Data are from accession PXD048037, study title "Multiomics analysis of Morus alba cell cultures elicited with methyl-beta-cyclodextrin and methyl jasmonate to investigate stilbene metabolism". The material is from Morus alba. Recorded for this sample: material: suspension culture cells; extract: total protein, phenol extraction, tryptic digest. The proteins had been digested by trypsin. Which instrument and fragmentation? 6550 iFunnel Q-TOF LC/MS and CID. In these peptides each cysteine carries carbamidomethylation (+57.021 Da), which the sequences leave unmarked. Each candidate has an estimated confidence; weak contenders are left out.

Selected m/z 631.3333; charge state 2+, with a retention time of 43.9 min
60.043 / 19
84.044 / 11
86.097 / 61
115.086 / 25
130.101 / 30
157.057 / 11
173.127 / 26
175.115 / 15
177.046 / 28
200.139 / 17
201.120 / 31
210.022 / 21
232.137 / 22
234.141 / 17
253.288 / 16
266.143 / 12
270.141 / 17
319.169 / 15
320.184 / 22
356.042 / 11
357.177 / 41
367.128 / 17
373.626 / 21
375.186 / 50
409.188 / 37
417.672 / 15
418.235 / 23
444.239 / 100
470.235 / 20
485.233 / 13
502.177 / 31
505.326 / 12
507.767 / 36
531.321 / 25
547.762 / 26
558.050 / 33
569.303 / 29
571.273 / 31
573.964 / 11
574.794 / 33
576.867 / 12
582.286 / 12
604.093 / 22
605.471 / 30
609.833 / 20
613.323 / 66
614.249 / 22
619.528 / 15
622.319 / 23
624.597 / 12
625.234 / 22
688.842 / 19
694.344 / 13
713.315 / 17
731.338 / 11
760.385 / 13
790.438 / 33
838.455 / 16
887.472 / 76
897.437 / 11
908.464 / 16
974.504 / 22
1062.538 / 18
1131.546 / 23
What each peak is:
175.115  y1
232.137  y2
319.169  y3
418.235  y4
531.321  y5
790.438  y7
887.472  y8
444.239  y8²⁺
974.504  y9
574.794  y11²⁺
201.120  b2
375.186  b4
731.338  b7
1131.546  y11-NH3
270.141  b3-H2O
357.177  b4-H2O
614.249  b6-H2O
713.315  b7-H2O
173.127  a2
622.319  precursor-H2O²⁺
60.043  Imm-S
86.097  Imm-L/I
Possible peptides:
1. LSSSPCVLVSGR (prob. 0.99)
Share of listed intensity explained: 45%
Bonds covered: 10 of 11
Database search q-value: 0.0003